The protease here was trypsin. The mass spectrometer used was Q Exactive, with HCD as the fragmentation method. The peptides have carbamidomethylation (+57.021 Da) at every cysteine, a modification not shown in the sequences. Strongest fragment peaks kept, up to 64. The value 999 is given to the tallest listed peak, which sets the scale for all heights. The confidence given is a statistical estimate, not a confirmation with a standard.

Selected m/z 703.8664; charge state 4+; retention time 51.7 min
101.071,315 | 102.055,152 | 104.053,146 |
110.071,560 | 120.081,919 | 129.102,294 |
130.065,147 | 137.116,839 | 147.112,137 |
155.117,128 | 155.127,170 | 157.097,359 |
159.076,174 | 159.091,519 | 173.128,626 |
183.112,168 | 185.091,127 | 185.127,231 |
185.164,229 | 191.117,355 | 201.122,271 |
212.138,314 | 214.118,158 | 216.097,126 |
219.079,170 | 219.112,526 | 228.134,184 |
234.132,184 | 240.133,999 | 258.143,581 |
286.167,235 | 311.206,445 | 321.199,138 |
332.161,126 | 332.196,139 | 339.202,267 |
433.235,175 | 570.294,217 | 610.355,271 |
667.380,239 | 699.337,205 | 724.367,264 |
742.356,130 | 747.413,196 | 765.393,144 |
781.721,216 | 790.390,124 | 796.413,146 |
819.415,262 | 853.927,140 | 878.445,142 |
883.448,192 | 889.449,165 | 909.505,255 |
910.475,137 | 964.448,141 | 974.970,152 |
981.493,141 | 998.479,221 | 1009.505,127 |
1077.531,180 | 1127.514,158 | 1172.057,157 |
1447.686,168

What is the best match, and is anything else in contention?
1) VGTVIGSNK(+8.01)LEQMPSK(+8.01)EDAIEHFMK(+8.01) [0.99]

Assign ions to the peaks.
imm. Q at 101.071; imm. E at 102.055; imm. M at 104.053; imm. H at 110.071; imm. F at 120.081; a_2 at 129.102; y_1-H2O at 137.116; y_1 at 155.127; b_2 at 157.097; int GT at 159.076; int TV-CO at 173.128; int TV-H2O at 183.112; int PS at 185.091; int AI at 185.127; int TV at 201.122; b_3-H2O at 240.133; b_3 at 258.143; y_2 at 286.167; int PSK(+8.01) at 321.199; b_4-H2O at 339.202; y_3 at 433.235; y_4 at 570.294; y_5 at 699.337; y_12 2+ at 724.367; y_20 3+ at 781.721; y_21 3+ at 819.415; y_14 2+ at 853.927; y_7 at 883.448; y_16 2+ at 974.970; y_8 at 998.479; y_9 at 1127.514; y_20 2+ at 1172.057

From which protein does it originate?
Poly [ADP-ribose] polymerase 1 (PARP1, P09874), residues 592 to 616.

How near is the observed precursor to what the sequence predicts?
Compared with the calculated m/z (703.8663), the error amounts to +0.1 ppm.

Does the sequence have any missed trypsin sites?
No missed cleavages.